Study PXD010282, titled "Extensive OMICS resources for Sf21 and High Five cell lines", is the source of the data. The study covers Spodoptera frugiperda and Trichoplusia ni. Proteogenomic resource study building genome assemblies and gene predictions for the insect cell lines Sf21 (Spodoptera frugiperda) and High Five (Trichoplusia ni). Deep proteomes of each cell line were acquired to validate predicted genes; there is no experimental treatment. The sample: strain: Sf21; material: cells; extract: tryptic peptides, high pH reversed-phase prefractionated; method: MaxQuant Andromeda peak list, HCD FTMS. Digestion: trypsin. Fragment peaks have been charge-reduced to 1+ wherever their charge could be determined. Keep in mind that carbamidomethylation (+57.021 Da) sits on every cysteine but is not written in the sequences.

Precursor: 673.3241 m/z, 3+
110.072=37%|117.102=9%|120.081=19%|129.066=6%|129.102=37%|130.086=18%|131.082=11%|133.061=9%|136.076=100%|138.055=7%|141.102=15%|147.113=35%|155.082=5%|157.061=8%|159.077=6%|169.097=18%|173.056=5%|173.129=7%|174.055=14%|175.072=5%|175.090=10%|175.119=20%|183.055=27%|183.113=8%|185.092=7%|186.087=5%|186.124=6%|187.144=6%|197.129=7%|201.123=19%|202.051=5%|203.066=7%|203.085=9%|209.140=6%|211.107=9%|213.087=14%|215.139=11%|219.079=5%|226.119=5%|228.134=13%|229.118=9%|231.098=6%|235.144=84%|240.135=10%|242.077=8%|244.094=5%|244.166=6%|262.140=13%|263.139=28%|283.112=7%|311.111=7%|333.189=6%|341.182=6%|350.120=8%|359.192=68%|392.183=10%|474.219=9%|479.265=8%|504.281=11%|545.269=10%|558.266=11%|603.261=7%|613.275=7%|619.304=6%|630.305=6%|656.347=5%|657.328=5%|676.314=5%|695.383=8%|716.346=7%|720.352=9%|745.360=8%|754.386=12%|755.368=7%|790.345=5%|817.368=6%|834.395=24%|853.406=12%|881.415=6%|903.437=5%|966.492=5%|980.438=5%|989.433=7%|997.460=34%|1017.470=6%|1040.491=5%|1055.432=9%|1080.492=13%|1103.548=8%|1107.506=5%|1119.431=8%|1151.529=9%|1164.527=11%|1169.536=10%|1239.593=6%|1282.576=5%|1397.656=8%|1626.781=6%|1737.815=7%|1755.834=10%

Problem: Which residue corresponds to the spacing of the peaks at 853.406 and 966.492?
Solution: A gap of 113.086 fits leucine or isoleucine (L/I), residue mass 113.084.

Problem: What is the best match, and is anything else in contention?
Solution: YVEVEGTHHIHLEDPDK
Certainty: 0.99
Other possibilities: nothing close

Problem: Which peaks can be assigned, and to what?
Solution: 136.076 [immonium Y], 235.144 [a2], 359.192 [y3], 129.102 [y1-H2O], 110.072 [immonium H], 147.113 [y1], 263.139 [b2], 130.086 [y1-NH3], 262.140 [y2], 853.406 [y7], 1755.834 [y15], 392.183 [b3], 474.219 [y4], 1103.548 [y9], 1737.815 [y15-H2O], 716.346 [y6], 603.261 [y5], 341.182 [y3-H2O], 1626.781 [y14], 966.492 [y8]